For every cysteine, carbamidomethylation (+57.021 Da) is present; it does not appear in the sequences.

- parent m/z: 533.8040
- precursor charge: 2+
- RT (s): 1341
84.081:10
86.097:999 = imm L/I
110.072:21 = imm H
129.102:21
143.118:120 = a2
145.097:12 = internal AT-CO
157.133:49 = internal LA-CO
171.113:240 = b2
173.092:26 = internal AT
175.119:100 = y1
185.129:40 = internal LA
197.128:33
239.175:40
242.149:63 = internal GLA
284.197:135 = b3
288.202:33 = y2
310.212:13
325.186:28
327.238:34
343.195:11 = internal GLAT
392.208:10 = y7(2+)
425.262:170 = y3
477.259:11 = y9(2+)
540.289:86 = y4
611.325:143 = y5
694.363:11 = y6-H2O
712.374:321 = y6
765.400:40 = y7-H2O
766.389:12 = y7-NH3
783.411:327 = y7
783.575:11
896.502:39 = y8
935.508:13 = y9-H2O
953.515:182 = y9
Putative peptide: IGLATADHIR
Confidence: 0.99
Modified residues: none; Chemical formula: C46H79N15O14; Precursor mass error: +0.3 ppm; Bonds covered: 9 of 9; From protein: DNA-directed RNA polymerase subunit beta' (rpoC, A0AAJ5VCT3); Neutral mass: 1065.593 Da

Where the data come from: Species sampled: Microbacterium sp. Conditions of this sample: strain: HG3. Digestion protease: trypsin. MS instrument: Q Exactive HF.